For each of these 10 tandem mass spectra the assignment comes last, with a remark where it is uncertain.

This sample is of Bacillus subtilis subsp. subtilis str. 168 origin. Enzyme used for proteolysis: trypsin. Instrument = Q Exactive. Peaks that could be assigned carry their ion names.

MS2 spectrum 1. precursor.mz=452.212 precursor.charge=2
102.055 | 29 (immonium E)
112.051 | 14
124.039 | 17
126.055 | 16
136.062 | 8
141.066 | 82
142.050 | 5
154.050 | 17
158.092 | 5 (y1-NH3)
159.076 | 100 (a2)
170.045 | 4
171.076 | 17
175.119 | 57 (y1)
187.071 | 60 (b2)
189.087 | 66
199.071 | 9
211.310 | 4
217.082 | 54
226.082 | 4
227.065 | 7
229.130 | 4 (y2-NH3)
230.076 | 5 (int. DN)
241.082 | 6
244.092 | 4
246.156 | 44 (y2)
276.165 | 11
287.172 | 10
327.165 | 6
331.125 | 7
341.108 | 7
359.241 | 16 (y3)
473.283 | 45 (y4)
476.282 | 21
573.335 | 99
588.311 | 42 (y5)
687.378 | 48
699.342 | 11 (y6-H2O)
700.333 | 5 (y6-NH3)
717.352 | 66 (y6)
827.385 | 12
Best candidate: GEEDNLAR
Est. probability: 0.99
Alternatives: none
Matched intensity: 47% | Order not shown by the fragments: G1-E2

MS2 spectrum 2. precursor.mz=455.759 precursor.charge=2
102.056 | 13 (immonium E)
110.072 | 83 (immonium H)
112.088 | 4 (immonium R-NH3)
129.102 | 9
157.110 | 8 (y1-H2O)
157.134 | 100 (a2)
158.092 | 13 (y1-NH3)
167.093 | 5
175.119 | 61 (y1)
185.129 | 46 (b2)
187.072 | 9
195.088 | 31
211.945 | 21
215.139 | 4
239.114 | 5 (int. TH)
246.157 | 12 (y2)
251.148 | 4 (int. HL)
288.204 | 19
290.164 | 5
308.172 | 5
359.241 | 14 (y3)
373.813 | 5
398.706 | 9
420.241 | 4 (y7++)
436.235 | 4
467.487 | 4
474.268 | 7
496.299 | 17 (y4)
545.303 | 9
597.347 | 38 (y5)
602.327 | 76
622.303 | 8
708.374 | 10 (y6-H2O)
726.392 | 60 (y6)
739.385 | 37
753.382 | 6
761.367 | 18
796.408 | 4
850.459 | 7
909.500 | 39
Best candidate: ALETHLAR
Est. probability: 0.99
Alternatives: none
Matched intensity: 59% | Order not shown by the fragments: none

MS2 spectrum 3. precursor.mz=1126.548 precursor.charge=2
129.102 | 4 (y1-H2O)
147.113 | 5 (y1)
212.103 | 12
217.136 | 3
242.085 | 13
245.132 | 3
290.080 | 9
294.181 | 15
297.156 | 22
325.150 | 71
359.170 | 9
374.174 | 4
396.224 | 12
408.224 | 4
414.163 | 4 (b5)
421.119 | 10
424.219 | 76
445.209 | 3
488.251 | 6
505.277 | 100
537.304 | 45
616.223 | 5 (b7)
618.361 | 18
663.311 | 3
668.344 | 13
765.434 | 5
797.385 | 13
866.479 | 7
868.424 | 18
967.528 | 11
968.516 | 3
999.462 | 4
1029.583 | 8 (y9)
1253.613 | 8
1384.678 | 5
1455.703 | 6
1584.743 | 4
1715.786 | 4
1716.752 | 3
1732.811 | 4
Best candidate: [Gln->pyro-Glu]-QSGSASDM[Oxidation]IFSIPELIETLSK
Est. probability: 0.60
Alternatives: other, 0.40

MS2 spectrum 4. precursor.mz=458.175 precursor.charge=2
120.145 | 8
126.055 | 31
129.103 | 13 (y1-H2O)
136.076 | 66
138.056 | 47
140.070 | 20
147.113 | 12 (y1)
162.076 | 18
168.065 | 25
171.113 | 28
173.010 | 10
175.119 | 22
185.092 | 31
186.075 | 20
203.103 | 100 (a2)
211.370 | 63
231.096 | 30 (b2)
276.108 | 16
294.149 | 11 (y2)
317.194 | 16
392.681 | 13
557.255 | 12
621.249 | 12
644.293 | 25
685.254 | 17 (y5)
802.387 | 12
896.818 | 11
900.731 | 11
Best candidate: TEEDM[Oxidation]M[Oxidation]K
Est. probability: 0.95
Alternatives: none
Matched intensity: 26% | Order not shown by the fragments: T1-E2, E3-M5

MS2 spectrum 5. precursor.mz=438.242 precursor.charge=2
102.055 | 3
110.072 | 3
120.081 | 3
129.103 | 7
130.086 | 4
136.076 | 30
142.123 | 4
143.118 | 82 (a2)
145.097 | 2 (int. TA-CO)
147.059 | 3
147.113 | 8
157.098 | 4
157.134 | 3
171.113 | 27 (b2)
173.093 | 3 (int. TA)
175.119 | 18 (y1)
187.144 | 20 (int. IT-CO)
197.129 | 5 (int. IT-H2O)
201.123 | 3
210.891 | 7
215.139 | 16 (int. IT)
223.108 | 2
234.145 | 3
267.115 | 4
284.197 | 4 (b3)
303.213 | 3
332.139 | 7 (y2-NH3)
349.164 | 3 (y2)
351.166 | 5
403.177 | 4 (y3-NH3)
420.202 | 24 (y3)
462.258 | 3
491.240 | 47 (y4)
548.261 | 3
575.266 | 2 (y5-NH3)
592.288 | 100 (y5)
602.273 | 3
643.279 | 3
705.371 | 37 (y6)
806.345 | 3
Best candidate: GIITAAC[+71.0371]R
Est. probability: 0.90
Alternatives: none

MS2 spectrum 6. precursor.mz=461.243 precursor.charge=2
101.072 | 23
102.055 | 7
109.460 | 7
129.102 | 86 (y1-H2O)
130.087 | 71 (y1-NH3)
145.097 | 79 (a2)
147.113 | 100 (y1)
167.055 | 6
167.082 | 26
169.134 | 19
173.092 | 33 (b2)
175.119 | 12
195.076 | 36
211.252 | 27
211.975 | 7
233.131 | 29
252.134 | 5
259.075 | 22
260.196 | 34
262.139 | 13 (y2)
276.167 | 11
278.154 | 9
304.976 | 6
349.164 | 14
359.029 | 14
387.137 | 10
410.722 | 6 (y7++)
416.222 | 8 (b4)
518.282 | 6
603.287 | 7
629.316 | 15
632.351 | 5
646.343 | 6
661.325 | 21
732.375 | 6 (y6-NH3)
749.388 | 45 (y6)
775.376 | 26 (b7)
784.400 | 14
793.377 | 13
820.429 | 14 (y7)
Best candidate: TASRPFDK
Est. probability: 0.99
Alternatives: none
Matched intensity: 54% | Order not shown by the fragments: S3-R4, P5-F6

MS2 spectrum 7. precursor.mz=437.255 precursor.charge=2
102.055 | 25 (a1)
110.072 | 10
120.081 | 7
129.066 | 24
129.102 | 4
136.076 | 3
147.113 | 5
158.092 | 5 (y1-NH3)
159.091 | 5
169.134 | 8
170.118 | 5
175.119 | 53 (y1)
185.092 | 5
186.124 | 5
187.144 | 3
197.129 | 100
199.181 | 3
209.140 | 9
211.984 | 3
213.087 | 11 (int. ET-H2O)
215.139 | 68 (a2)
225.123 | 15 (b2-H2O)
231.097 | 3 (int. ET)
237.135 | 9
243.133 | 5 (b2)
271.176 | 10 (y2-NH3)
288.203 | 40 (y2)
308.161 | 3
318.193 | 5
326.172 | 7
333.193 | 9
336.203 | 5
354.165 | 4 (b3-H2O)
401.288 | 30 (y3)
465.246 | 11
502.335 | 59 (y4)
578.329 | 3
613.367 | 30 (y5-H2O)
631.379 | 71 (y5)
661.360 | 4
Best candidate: EIETLLR
Est. probability: 0.99
Alternatives: none
Matched intensity: 63% | Order not shown by the fragments: E1-I2

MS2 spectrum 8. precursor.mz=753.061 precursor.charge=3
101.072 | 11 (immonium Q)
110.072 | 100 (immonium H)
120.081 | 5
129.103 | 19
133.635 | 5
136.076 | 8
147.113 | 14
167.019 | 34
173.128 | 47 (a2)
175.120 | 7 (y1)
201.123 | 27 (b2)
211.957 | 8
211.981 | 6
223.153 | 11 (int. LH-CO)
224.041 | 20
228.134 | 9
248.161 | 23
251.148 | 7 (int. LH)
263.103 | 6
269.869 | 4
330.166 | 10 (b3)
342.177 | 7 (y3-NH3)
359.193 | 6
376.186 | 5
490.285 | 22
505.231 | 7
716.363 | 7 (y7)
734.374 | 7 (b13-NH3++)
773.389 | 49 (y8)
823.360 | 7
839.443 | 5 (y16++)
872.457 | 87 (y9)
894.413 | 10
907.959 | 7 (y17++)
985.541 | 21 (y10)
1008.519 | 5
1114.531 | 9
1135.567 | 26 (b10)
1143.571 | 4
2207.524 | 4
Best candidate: SIELHNEALQHIVGGVNSPSR
Est. probability: 0.99
Alternatives: none
Matched intensity: 64% | Order not shown by the fragments: S1-I2, N6-Q10, G15-S20

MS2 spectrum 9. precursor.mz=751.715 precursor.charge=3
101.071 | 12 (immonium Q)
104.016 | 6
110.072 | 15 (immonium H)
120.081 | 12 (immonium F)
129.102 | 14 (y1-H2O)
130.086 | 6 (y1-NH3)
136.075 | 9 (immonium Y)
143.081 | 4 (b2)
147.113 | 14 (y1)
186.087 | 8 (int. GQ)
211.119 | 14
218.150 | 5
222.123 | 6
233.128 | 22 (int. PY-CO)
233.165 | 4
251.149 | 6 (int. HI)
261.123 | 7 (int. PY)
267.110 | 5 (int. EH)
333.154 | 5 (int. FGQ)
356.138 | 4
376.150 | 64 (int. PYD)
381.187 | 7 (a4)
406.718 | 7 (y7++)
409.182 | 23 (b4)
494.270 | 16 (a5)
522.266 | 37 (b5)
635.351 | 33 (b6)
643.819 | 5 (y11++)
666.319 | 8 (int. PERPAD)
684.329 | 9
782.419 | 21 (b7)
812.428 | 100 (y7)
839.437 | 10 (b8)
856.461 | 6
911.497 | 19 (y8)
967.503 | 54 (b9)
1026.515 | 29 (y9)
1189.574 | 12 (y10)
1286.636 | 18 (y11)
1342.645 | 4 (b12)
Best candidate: AAEHILFGQPYDVPERPADK
Est. probability: 0.99
Alternatives: none
Matched intensity: 92% | Order not shown by the fragments: E3-H4, P14-D19

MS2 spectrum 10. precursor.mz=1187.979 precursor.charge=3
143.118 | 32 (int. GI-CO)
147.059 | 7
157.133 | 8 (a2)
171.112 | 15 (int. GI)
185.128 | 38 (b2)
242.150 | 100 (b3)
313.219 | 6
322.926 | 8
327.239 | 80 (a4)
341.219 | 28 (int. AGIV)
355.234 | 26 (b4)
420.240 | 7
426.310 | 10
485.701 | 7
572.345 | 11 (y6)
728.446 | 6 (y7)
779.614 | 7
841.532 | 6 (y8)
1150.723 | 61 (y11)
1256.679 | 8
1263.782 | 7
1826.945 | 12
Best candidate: IAGIVDGGPTGIGVESTVLSC[+71.0371]ADDIPVLLRPGGITK
Est. probability: 0.60
Alternatives: other, 0.40